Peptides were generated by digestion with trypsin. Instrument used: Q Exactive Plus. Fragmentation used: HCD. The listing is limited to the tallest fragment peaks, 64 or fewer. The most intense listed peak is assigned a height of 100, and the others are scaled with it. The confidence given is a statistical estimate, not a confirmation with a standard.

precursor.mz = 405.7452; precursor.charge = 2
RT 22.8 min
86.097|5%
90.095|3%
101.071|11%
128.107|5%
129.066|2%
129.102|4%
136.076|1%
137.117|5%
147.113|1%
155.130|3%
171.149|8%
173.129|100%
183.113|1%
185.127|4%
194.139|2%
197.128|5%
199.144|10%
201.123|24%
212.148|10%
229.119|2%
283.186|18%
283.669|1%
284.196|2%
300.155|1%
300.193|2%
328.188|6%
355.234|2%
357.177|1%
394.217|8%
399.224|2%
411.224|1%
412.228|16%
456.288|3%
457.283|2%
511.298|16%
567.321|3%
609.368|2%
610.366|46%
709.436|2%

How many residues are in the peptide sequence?
8 residues in total.

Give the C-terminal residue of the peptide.
The residue is lysine (K).

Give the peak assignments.
155.130 y1 +K(+8.01) | 212.148 y2 +G | 283.186 y3 +A | 412.228 y4 +E | 511.298 y5 +V | 610.366 y6 +V | 709.436 y7 +V | 201.123 b2 +TV | 300.193 b3 +V | 137.117 y1-H2O | 194.139 y2-H2O | 394.217 y4-H2O | 183.113 b2-H2O | 173.129 a2 | 101.071 internal AG-CO | 129.066 internal AG | 171.149 internal VV-CO | 199.144 internal VV | 229.119 internal VE | 300.155 internal VEA | 328.188 internal VVE | 357.177 internal VEAG | 399.224 internal VVEA

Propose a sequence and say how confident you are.
1. TVVVEAGK(+8.01) | secure, 99%

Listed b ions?
b2 and b3.

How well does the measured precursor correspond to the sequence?
The calculated m/z comes out at 405.7442, for an error of +2.5 ppm.